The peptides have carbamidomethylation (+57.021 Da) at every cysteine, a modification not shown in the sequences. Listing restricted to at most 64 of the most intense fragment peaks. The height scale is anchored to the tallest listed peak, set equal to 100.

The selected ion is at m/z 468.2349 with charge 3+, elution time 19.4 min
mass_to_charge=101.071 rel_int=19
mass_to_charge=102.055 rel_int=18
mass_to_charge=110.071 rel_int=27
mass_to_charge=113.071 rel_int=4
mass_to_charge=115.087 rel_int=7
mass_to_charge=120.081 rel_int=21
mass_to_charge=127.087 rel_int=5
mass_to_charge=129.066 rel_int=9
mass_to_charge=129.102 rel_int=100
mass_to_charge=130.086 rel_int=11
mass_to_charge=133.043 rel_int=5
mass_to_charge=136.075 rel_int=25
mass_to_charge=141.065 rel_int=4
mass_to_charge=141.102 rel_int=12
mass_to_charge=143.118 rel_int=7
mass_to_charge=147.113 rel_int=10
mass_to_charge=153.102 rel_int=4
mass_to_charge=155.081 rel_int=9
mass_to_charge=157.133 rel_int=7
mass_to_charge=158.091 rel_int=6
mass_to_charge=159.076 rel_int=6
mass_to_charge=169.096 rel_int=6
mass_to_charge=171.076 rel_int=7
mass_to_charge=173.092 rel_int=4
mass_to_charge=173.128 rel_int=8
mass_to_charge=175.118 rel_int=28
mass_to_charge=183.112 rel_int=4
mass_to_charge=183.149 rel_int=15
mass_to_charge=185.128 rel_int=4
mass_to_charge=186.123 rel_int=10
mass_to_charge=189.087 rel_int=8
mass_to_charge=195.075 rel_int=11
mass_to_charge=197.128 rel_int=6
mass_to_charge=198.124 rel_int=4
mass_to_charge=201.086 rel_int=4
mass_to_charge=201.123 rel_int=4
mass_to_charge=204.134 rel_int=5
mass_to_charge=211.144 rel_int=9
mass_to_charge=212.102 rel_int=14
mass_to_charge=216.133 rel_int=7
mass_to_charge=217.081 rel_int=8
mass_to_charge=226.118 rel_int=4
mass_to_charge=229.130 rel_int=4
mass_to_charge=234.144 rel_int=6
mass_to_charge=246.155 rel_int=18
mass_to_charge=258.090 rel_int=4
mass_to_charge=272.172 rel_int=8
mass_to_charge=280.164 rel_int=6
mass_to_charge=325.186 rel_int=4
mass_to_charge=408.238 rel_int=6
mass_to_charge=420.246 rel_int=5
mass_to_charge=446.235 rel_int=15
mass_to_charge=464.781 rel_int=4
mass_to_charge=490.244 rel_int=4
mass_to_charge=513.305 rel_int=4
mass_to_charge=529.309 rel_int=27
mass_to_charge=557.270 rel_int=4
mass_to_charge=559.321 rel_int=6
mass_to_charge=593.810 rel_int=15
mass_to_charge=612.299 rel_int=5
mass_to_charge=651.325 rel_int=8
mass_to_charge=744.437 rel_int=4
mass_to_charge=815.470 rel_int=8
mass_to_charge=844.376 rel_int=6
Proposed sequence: TDAEREAAIAEAR
Est. probability: 99%
Mods: none | Chemical formula: C56H95N19O23 | Error: -1.4 ppm | Matched intensity: 22% | Protein's organism: Phaeodactylum tricornutum | Observed mass: 1401.683 Da
Matched peaks:
175.12 → y1
246.16 → y2
446.24 → y4
559.32 → y5
280.16 → y5++
593.81 → y11++
651.33 → y12++
217.08 → b2
844.38 → b8
158.09 → y1-NH3
229.13 → y2-NH3
189.09 → a2
102.06 → immonium E

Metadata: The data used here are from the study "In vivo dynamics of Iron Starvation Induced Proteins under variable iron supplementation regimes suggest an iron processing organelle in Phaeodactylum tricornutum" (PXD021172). The biological material was derived from Phaeodactylum tricornutum. The sample: material: cells. Protease: trypsin. Instrument = Q Exactive Plus.